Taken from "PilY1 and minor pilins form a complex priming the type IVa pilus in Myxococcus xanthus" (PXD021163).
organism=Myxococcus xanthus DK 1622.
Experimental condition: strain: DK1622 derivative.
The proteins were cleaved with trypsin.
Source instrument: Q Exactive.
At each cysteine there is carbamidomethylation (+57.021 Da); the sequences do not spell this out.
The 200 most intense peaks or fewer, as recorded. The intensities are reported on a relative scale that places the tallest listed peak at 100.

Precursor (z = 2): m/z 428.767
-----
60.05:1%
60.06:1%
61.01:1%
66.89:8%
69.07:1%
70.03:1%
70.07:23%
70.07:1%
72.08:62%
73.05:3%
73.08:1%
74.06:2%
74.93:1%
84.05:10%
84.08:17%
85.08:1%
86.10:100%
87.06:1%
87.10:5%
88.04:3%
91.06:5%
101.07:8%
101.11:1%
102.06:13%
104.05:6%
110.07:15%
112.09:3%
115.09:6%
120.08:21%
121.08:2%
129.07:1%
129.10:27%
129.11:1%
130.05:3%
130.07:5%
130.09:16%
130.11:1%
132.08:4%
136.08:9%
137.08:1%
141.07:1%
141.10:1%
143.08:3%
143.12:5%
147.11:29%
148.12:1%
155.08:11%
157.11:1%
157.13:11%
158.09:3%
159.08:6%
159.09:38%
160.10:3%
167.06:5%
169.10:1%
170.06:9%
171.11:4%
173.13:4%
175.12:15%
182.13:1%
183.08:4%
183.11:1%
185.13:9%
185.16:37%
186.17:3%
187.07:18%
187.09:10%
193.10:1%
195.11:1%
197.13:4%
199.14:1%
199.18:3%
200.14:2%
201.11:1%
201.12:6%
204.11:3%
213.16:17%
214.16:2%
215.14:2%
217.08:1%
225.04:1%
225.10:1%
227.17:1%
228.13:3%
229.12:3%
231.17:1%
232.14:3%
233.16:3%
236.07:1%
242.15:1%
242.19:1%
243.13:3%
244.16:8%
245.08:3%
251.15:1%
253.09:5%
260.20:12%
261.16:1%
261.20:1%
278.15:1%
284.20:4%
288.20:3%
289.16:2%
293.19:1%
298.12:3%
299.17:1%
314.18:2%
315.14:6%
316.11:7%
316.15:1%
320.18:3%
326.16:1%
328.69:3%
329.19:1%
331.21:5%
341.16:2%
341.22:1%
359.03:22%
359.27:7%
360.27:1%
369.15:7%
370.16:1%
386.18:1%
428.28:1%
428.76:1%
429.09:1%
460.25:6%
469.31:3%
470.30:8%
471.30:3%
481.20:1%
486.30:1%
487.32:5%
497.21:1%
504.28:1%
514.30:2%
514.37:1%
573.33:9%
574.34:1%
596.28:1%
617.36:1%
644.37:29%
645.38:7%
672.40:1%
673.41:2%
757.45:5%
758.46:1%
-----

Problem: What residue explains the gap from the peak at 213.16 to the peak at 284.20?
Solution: Observed difference: 71.04. Matching residue: alanine (A). Residue mass: 71.04.

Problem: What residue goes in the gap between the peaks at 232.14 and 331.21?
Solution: That is a gap of 99.07, so it matches valine (V) (residue mass 99.07).

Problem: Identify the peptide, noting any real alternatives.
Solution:
  VLALEVGR 99%

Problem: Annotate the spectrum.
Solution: 175.12 = y1 +R | 232.14 = y2 +G | 331.21 = y3 +V | 460.25 = y4 +E | 573.33 = y5 +L | 644.37 = y6 +A | 757.45 = y7 +L | 213.16 = b2 +VL | 284.20 = b3 +A | 157.11 = y1-H2O | 158.09 = y1-NH3 | 314.18 = y3-NH3 | 185.16 = a2 | 428.76 = precursor++ | 72.08 = imm V | 84.05 = imm E-H2O | 86.10 = imm L/I | 102.06 = imm E | 112.09 = imm R-NH3 | 129.11 = imm R | 73.08 = imm V isotope | 87.10 = imm L/I isotope | 186.17 = a2 isotope | 214.16 = b2 isotope | 574.34 = y5 isotope | 645.38 = y6 isotope | 758.46 = y7 isotope

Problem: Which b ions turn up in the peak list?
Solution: b2 and b3.